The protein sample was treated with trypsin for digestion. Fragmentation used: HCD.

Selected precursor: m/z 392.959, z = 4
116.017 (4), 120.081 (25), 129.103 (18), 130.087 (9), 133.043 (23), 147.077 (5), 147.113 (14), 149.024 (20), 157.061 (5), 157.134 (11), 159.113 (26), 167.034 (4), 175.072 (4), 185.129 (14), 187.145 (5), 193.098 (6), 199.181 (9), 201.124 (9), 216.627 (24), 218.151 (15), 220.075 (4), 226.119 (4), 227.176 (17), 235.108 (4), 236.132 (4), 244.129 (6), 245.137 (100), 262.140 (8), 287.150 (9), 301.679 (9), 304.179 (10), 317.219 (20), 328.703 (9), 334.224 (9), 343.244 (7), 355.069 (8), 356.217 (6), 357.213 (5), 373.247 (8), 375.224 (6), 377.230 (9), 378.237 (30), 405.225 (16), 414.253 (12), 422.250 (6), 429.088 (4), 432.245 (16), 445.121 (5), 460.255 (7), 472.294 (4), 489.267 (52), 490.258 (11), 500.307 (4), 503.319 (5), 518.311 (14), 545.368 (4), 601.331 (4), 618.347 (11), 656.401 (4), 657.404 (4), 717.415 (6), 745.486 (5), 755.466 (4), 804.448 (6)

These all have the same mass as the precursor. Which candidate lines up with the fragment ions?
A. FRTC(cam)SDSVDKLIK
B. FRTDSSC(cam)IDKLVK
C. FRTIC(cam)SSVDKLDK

Answer: C

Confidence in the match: 99%
Peaks accounted for: imm. F at 120.081; imm. C(cam) at 133.043; y1-H2O at 129.103; b3 at 405.225; b4 at 518.311; y1 at 147.113; y5 at 618.347; b2 at 304.179; y1-NH3 at 130.087; a3 at 377.230; b2-NH3 at 287.150; y2 at 262.140; y2-H2O at 244.129; y3 at 375.224; y7 at 804.448; y6 at 717.415; y3-H2O at 357.213; y4 at 503.319